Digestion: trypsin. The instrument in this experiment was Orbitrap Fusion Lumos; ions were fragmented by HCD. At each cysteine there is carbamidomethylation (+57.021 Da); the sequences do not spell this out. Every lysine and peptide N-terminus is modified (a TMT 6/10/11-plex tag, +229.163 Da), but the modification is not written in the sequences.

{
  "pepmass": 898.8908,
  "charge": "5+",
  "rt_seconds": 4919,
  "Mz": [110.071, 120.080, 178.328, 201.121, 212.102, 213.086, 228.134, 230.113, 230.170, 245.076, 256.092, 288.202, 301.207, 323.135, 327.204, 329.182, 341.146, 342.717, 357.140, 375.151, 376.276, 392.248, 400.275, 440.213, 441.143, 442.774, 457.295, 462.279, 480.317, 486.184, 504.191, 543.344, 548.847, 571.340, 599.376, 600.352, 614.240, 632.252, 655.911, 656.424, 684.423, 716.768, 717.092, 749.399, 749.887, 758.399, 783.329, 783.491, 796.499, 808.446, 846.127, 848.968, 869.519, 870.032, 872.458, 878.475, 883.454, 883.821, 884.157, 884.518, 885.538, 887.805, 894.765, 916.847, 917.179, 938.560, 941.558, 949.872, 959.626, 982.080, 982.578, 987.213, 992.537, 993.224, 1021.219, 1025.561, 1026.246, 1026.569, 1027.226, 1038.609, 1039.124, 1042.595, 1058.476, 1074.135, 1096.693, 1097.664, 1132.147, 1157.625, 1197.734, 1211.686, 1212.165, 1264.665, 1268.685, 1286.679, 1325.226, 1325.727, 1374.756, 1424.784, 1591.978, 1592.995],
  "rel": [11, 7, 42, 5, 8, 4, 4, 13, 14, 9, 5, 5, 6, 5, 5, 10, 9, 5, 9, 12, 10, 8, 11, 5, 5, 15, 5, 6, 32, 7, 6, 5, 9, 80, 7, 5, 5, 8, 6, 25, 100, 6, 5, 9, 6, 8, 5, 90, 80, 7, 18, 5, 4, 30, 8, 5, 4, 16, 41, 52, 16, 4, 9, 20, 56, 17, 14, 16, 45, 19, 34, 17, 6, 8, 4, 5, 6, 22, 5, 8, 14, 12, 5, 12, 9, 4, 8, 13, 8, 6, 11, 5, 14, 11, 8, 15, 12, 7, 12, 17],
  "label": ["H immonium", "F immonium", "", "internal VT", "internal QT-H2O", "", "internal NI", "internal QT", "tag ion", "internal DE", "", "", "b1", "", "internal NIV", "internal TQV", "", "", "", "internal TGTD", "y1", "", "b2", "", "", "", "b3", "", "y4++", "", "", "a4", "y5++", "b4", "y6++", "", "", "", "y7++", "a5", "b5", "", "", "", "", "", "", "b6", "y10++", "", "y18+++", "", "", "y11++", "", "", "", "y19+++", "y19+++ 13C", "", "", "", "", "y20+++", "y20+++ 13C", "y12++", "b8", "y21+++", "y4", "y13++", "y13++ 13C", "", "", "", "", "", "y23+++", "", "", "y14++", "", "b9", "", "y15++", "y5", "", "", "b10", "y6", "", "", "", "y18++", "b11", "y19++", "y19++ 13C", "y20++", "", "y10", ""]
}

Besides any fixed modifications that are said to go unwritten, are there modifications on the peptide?
No modifications to list.

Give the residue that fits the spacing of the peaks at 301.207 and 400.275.
The interval measures 99.068 and matches valine (V), residue mass 99.068.

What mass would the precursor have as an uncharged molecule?
From (m/z − 1.00728) × 5 we get 4489.418 Da.

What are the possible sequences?
1. AVGNIVTGTDEQTQVVLNCDALSHFPALLTHPKEK (confidence 99%)

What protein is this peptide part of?
Importin subunit alpha-3 (KPNA4, O00629), residues 307 to 341.

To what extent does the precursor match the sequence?
m/z (calc) = 898.8922; error = -1.6 ppm.

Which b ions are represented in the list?
b1, b2, b3, b4, b5, b6, b8, b9, b10 and b11.